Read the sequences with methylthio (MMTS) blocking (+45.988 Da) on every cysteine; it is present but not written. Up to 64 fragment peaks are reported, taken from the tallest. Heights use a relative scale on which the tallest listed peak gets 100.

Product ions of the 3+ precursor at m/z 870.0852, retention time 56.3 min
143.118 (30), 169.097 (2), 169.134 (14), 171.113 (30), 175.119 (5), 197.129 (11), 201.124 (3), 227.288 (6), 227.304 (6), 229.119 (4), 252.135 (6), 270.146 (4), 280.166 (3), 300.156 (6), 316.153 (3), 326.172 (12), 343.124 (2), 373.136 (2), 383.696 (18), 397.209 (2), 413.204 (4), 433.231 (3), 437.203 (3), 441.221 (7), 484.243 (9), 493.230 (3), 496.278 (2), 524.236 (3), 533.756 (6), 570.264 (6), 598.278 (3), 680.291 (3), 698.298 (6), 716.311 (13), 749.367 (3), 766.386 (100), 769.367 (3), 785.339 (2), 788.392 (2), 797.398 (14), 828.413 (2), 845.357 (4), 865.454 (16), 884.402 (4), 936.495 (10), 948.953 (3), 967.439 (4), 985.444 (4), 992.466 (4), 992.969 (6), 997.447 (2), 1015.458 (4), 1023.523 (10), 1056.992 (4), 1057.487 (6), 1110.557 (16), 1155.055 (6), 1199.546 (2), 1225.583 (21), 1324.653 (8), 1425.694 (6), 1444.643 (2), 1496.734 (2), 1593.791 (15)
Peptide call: AVEPVESSSEPATVDSSAVPVEHER (99%)
Mass error: +1.4 ppm
Matched intensity: 83%
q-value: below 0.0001
Residues the ladder does not order: A1-V2, S8-E10, P20-V21, H23-E24
Assigned peaks: a2 = 143.118, internal PA = 169.097, internal PV-CO = 169.134, b2 = 171.113, y1 = 175.119, internal PV = 197.129, internal TV = 201.124, internal VE = 229.119, internal PAT-H2O = 252.135, internal PAT = 270.146, b3 = 300.156, internal VES = 316.153, internal VEP = 326.172, y6++ = 383.696, b4 = 397.209, internal PVES = 413.204, y7++ = 433.231, y3 = 441.221, internal PATVD = 484.243, b5 = 496.278, y4 = 570.264, y6 = 766.386, y15-H2O++ = 788.392, y15++ = 797.398, y7 = 865.454, y8 = 936.495, y18++ = 948.953, y19++ = 992.466, y19++ iso1 = 992.969, b10-H2O = 997.447, b10 = 1015.458, y9 = 1023.523, y20++ = 1056.992, y20++ iso1 = 1057.487, y10 = 1110.557, y22++ = 1155.055, y11 = 1225.583, y12 = 1324.653, y13 = 1425.694, y14 = 1496.734, y15 = 1593.791

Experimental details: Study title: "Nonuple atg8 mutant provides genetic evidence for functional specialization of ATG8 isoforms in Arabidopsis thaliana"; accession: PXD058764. The origin of the sample is Arabidopsis thaliana. Sample details: strain: Col-0; material: seedlings, 7-day-old; extract: streptavidin pull-down of biotinylated proteins, on-bead trypsin digest. Peptides were produced with trypsin as the protease. The instrument in this experiment was Orbitrap Exploris 480; ions were fragmented by HCD.